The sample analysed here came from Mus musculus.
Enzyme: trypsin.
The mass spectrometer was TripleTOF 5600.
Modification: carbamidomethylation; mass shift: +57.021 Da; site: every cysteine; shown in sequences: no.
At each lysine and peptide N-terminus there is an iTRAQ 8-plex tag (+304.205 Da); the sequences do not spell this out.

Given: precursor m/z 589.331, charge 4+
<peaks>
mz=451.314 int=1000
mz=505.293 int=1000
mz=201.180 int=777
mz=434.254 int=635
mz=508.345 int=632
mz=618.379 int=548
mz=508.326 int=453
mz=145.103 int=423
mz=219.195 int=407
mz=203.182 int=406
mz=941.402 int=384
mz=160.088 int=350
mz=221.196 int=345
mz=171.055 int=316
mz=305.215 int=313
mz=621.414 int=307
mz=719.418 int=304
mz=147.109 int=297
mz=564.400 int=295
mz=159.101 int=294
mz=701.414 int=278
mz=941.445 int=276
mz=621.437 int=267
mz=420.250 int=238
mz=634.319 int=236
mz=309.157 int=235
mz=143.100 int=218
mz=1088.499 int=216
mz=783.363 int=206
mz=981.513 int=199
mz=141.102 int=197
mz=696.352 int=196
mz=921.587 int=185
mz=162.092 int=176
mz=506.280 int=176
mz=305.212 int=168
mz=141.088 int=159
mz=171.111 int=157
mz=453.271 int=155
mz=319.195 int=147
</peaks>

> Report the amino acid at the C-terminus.
Lysine (K).

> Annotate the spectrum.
{"y1 +K": 451.314, "y2 +G": 508.345, "y3 +L": 621.414, "b1 +E": 434.254, "b2 +A": 505.293, "b3 +L": 618.379, "b4 +T": 719.418, "b6 +FD": 981.513, "b4-H2O": 701.414, "whole tag": 305.212}

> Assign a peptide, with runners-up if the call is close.
EALTFDQANPTQILGK
Estimated confidence: 99%

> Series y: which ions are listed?
y1, y2 and y3.